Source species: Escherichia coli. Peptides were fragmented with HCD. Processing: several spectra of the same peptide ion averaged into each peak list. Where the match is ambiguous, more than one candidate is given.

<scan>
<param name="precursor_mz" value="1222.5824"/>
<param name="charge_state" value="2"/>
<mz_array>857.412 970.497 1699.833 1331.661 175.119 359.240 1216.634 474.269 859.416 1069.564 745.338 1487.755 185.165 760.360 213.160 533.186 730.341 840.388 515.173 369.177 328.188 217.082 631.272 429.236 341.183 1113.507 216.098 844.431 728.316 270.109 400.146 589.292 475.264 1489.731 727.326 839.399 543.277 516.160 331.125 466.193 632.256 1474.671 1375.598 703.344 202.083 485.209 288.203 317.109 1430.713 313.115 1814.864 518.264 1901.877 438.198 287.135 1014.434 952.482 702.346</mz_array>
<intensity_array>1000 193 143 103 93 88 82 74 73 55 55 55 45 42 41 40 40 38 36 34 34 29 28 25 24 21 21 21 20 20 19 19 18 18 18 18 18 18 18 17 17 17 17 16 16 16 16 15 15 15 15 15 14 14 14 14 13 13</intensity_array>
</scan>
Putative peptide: IVDTNSDPDGVDFVIPGNDDAIR
Certainty: confident, 99%
Runners-up: none in contention
Mods: none | Elemental formula: C104H162N28O40 | Protein: Small ribosomal subunit protein uS2 (rpsB, P0A7V0) | Protein positions: 186-208 | Taxon: Escherichia coli | Order taken from the database: I1-V2, P8-D9
Peak assignments: y1 = 175.119, y2 = 288.203, y3 = 359.240, y4 = 474.269, y5 = 589.292, y6 = 703.344, y7 = 760.360, y8 = 857.412, y9 = 970.497, y10 = 1069.564, y11 = 1216.634, y12 = 1331.661, y14 = 1487.755, y16 = 1699.833, y17 = 1814.864, y18 = 1901.877, b2 = 213.160, b3 = 328.188, b4 = 429.236, b5 = 543.277, b7 = 745.338, b10 = 1014.434, b11 = 1113.507, b13 = 1375.598, b14 = 1474.671, y8-H2O = 839.399, y8-NH3 = 840.388, y9-H2O = 952.482, b7-H2O = 727.326, b7-NH3 = 728.316, a2 = 185.165, int NS = 202.083, int TN = 216.098, int DT = 217.082, int PDG = 270.109, int DTN-H2O = 313.115, int NSD = 317.109, int DTN = 331.125, int PDGV = 369.177, int PDGVDF = 631.272, y4 13C = 475.264